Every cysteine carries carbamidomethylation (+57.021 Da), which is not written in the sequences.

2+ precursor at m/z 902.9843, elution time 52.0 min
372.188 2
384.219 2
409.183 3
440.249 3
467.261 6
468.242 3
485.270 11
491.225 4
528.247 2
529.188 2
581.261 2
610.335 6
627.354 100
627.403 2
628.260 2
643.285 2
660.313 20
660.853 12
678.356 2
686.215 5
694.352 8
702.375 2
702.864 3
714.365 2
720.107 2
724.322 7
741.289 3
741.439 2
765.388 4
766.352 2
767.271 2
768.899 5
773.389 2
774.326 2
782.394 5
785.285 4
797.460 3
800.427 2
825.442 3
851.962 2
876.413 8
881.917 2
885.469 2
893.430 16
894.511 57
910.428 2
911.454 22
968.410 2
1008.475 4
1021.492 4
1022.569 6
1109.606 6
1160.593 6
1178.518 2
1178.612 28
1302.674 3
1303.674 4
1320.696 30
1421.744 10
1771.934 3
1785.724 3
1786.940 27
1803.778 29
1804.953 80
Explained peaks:
384.219	b4
467.261	b5-H2O
468.242	b5-NH3
485.270	b5
581.261	int. PNSQPG
627.354	y5
660.853	y12^2
678.356	b7-H2O
702.375	y13-H2O^2
702.864	y13-NH3^2
765.388	b8-H2O
797.460	y7
894.511	y8
911.454	b9
1022.569	y9
1109.606	y10
1160.593	b12-H2O
1178.612	b12
1303.674	y12-NH3
1320.696	y12
1421.744	y13
1804.953	prec
Candidate sequences:
1. VGINTPNSQPGIPQNLR - 0.90
Modified residues: none | Formula: C77H129N25O25 | Calculated monoisotopic mass: 1803.9591 Da | Share of listed intensity explained: 66% | Bonds covered: 7 of 16 | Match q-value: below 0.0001 | Precursor neutral mass: 1803.954 Da | Order not fixed by the main ion series: V1-N4, P6-N7, G11-I12, P13-R17

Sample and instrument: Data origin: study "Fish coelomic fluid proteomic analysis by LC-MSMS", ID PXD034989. The peptides come from proteins digested with trypsin. Note that the instrument was timsTOF Pro.